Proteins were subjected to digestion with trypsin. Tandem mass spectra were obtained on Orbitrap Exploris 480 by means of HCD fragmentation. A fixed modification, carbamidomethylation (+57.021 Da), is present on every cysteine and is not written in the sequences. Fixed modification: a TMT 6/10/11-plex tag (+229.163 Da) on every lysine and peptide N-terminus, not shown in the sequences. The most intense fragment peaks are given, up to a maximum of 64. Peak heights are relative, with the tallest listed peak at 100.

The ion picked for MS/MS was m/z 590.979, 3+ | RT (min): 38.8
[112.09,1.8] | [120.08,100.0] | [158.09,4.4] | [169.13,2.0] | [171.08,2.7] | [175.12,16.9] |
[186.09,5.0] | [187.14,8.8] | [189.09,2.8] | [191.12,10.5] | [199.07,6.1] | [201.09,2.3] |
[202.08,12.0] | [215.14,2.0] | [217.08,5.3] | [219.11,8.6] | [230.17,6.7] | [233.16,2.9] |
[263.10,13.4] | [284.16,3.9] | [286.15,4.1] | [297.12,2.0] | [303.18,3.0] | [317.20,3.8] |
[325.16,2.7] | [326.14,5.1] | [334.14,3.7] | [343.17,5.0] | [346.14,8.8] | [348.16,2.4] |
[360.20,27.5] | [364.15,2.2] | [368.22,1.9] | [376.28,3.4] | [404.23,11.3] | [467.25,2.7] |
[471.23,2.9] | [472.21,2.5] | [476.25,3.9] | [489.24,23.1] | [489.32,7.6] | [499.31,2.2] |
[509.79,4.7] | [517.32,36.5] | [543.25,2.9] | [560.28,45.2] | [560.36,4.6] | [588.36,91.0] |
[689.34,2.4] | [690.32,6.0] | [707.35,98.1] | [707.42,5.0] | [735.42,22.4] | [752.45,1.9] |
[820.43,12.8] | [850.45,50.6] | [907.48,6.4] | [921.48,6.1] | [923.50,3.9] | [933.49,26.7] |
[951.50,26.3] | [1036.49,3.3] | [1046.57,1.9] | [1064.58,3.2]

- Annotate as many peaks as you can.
  y1 +R: 175.12
y2 +Q: 303.18
y3 +G: 360.20
y4 +E: 489.24
y5 +A: 560.28
y6 +F: 707.35
y7 +I: 820.43
y8 +T: 921.48
b1 +S: 317.20
b2 +S: 404.23
b3 +L: 517.32
b4 +A: 588.36
b5 +F: 735.42
b6 +D: 850.45
b7 +T: 951.50
b8 +I: 1064.58
y1-NH3: 158.09
y2-NH3: 286.15
y3-NH3: 343.17
y4-H2O: 471.23
y4-NH3: 472.21
y5-NH3: 543.25
y6-H2O: 689.34
y6-NH3: 690.32
b3-H2O: 499.31
b7-H2O: 933.49
b8-H2O: 1046.57
a3: 489.32
a4: 560.36
a5: 707.42
a7: 923.50
internal-GQ: 186.09
internal-TI-CO: 187.14
internal-DT-CO: 189.09
internal-AF-CO: 191.12
internal-DT-H2O: 199.07
internal-AE: 201.09
internal-TI: 215.14
internal-DT: 217.08
internal-AF: 219.11
internal-FD: 263.10
internal-AFD: 334.14
internal-FDT-H2O: 346.14
internal-FAE: 348.16
internal-FDT: 364.15
imm(R-NH3): 112.09
imm(F): 120.08
whole tag: 230.17

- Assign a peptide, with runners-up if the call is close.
  SSLAFDTIFAEGQR, probability 99%

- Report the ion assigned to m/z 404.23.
  m/z 404.23 = b2; the first 2 residues (SS), charge 1+.

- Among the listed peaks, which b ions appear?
  b1, b2, b3, b4, b5, b6, b7 and b8.